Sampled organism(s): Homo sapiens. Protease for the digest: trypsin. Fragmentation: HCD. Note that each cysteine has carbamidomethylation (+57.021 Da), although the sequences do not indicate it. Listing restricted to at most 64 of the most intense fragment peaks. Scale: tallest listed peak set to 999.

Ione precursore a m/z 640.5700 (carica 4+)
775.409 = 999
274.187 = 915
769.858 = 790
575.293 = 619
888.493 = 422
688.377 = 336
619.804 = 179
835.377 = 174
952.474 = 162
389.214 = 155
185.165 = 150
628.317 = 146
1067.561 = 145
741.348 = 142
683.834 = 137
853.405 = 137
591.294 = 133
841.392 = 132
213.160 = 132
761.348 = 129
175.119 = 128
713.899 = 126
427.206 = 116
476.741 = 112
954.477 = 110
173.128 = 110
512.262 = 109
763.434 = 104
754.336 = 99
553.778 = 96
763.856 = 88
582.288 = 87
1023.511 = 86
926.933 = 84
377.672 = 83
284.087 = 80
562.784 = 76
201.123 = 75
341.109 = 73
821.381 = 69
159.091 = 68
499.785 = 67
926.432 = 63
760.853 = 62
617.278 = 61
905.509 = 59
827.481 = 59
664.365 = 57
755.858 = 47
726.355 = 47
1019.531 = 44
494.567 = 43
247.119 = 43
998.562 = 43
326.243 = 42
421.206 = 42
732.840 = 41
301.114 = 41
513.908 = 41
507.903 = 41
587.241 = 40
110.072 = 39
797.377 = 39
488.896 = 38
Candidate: [Carbamyl]-EDVSIACYPGGEGHRLSLGFPVR (prob. 0.45) or GAPLAPGARNPATAGASRSQGGGHEDR isolated at M+1 (prob. 0.10)
The evidence is split between these peptides.
Precursor neutral mass: 2558.251 Da
Peak identities, taking the likeliest candidate: 110.072 (imm H), 175.119 (y1), 274.187 (y2)